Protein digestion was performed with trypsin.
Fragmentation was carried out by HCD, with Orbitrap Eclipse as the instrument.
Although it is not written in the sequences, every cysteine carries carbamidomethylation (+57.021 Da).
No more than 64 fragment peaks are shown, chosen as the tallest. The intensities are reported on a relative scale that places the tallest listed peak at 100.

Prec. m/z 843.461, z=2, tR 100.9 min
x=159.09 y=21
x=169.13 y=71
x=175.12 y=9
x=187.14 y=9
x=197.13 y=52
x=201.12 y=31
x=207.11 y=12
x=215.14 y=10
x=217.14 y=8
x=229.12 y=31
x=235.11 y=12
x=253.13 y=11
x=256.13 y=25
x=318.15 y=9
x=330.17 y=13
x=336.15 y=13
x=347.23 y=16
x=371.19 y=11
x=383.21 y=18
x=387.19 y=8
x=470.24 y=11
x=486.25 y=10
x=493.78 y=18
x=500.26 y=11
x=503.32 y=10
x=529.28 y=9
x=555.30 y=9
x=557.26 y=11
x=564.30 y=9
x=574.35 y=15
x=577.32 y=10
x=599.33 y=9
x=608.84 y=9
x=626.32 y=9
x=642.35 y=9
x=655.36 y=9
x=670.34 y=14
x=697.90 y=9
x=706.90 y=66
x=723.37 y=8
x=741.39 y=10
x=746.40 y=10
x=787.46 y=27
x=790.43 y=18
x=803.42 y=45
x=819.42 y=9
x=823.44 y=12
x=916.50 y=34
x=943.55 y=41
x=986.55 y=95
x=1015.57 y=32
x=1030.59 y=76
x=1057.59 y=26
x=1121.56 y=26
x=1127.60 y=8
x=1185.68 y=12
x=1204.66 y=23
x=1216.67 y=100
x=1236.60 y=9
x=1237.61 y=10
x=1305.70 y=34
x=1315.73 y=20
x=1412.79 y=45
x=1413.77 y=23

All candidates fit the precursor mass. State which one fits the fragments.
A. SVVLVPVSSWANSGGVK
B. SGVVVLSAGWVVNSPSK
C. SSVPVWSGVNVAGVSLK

C fits best.

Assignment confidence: 99%
Peak assignments: 347.23 y3+; 503.32 y5+; 574.35 y6+; 787.46 y8+; 943.55 y10+; 1030.59 y11+; 1216.67 y12+; 608.84 y12++; 1315.73 y13+; 1412.79 y14+; 706.90 y14++; 371.19 b4+; 697.90 y14-H2O++; 256.13 b3-H2O+; 383.21 internal PVW; 159.09 Imm-W